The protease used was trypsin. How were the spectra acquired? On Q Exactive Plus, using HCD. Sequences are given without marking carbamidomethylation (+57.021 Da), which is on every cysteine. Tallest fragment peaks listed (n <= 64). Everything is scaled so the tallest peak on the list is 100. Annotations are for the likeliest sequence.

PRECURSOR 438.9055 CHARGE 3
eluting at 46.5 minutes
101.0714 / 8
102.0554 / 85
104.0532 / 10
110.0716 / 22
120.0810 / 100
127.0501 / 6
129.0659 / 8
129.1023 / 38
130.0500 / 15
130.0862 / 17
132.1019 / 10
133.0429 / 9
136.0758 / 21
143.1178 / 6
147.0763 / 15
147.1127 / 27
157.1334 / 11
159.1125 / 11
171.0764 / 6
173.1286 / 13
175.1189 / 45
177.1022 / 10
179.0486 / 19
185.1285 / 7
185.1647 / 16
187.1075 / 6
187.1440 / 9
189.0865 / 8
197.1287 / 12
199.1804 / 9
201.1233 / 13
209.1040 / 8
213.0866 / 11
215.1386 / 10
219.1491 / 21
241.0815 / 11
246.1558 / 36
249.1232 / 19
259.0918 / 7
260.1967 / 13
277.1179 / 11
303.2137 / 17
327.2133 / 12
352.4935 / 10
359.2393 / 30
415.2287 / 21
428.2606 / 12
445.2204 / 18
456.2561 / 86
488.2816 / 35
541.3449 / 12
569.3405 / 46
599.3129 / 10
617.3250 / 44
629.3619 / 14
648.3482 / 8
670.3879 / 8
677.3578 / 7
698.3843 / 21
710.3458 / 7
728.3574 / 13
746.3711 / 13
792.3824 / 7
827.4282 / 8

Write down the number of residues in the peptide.
Peptide length = 11 residues.

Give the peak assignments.
y(1) 175.1189
y(2) 246.1558
y(3) 359.2393
y(4) 488.2816
y(5) 617.3250
y(6) 746.3711
b(3) 327.2133
b(4) 456.2561
b(5) 569.3405
b(6) 698.3843
b(7) 827.4282
y(5)-H2O 599.3129
y(6)-H2O 728.3574
b(2)-NH3++ 120.0810
a(4) 428.2606
a(5) 541.3449
a(6) 670.3879
int LA-CO 157.1334
int LA 185.1285
int EE-H2O 241.0815
int EE 259.0918
E immonium 102.0554

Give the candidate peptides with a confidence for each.
RVAELEEELAR (almost certain, 99%)

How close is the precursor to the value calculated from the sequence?
m/z (calc) = 438.9053; error = +0.6 ppm.

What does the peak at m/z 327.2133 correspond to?
The ion b(3) accounts for m/z 327.2133: the first 3 residues (RVA), charge 1+.